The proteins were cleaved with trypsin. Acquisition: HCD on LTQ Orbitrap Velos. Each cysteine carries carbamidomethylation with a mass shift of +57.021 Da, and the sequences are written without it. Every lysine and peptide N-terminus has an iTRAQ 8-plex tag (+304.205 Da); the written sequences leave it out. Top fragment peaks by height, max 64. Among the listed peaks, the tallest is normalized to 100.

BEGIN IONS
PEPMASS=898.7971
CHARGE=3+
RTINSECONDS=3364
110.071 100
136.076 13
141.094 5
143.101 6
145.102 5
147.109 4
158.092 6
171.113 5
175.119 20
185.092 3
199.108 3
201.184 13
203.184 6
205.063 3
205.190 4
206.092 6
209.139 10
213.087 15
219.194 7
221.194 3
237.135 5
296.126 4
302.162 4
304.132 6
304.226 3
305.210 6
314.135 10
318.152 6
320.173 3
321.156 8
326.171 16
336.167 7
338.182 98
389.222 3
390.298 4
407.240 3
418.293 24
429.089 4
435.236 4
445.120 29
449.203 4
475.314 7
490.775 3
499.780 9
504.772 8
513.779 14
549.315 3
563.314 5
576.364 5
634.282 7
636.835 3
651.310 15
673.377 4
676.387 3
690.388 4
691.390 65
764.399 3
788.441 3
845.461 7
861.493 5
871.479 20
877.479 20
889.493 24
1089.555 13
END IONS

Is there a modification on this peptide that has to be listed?
Yes, this peptide has oxidation on M9.

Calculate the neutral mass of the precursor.
2693.369 Da; that is (m/z − 1.00728) times 3.

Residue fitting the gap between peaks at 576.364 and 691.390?
The residue matching the gap of 115.026 is aspartate (D), residue mass 115.027.

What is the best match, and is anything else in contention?
LGTDPTHVM[+15.9949]GLYPDLLPTDYR
Confidence in the match: very strong, 99%
Not ruled out: none

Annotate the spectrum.
imm. H at 110.071, imm. Y at 136.076, y1-NH3 at 158.092, internal-GL at 171.113, y1 at 175.119, internal-DP-CO at 185.092, internal-PT at 199.108, internal-M[+15.9949]G at 205.063, internal-HV-CO at 209.139, internal-DP at 213.087, internal-HV at 237.135, internal-TDP-H2O at 296.126, internal-VM[+15.9949]G at 304.132, cleaved tag at 305.210, internal-TDP at 314.135, internal-M[+15.9949]GL at 318.152, y2-H2O at 320.173, y2-NH3 at 321.156, internal-PDL at 326.171, internal-PTH at 336.167, y2 at 338.182, a1 at 390.298, b1 at 418.293, internal-PTHV at 435.236, b2 at 475.314, b7-H2O++ at 504.772, b7++ at 513.779, b8++ at 563.314, b3 at 576.364, y5-NH3 at 634.282, b9++ at 636.835, y5 at 651.310, b4-H2O at 673.377, b4 at 691.390, y6 at 764.399, b5 at 788.441, a6 at 861.493, b6-H2O at 871.479, y7 at 877.479, b6 at 889.493, y9 at 1089.555

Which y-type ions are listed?
y1, y2, y5, y6, y7 and y9.

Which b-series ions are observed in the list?
b1, b2, b3, b4, b5, b6, b7, b8 and b9.

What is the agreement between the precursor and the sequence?
Calculation gives m/z 898.7965, hence an error of +0.6 ppm.

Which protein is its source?
VPS39 subunit of HOPS complex (Vps39, A0A0G2KA50, Rattus norvegicus), residues 370 to 390; the same sequence is also encoded elsewhere (other genes: 1).